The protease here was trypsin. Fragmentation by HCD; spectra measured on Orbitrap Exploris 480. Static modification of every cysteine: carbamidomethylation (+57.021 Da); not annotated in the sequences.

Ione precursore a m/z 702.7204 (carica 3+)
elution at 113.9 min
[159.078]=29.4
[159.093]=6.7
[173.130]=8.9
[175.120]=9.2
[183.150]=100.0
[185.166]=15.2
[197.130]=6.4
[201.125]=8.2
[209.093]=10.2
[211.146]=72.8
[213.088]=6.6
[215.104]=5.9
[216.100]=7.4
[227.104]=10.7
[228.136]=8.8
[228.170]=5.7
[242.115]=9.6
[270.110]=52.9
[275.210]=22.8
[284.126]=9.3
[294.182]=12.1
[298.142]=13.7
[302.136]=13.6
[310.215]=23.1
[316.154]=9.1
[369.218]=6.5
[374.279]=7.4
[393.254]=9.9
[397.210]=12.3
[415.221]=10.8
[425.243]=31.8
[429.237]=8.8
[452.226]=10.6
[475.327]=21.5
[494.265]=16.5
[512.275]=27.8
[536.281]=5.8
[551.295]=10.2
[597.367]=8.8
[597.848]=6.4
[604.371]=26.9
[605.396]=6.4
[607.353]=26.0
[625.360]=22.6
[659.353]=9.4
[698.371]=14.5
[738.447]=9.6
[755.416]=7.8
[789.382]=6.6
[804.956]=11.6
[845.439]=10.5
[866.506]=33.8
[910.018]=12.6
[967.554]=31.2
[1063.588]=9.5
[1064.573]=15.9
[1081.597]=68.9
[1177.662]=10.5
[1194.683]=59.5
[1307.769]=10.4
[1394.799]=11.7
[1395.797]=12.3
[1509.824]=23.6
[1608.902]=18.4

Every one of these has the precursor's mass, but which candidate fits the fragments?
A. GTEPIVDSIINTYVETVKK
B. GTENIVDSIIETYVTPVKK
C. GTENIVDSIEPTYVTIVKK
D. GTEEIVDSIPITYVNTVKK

GTEPIVDSIINTYVETVKK, listed as A. Matching the b and y ions to the spectrum gives 17 for A, 5 for B, 5 for C and 5 for D.

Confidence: 0.99
Ions assigned:
m/z 183.150: internal PI-CO
m/z 211.146: internal PI
m/z 1081.597: y9
m/z 1194.683: y10
m/z 270.110: b3-H2O
m/z 866.506: y7
m/z 425.243: y7-NH3++
m/z 967.554: y8
m/z 159.078: b2
m/z 512.275: internal PIVDS
m/z 604.371: y5
m/z 1509.824: y13
m/z 310.215: internal PIV
m/z 275.210: y2
m/z 625.360: internal PIVDSI
m/z 475.327: y4
m/z 1608.902: y14
m/z 1064.573: y9-NH3
m/z 298.142: internal DSI-H2O
m/z 302.136: internal VDS
m/z 910.018: y16++
m/z 1395.797: y12 iso1
m/z 1394.799: y12
m/z 804.956: y14++
m/z 415.221: internal IVDS
m/z 227.104: internal EP
m/z 1177.662: y10-NH3
m/z 1307.769: y11
m/z 209.093: internal EP-H2O
m/z 1063.588: y9-H2O
m/z 284.126: internal VDS-H2O
m/z 316.154: internal DSI
m/z 173.130: internal SI-CO
m/z 429.237: internal DSII
m/z 228.136: internal IN
m/z 201.125: internal SI
m/z 755.416: y13++
m/z 216.100: internal NT
m/z 374.279: y3
m/z 597.848: y10++
m/z 215.104: internal VD
m/z 228.170: internal VK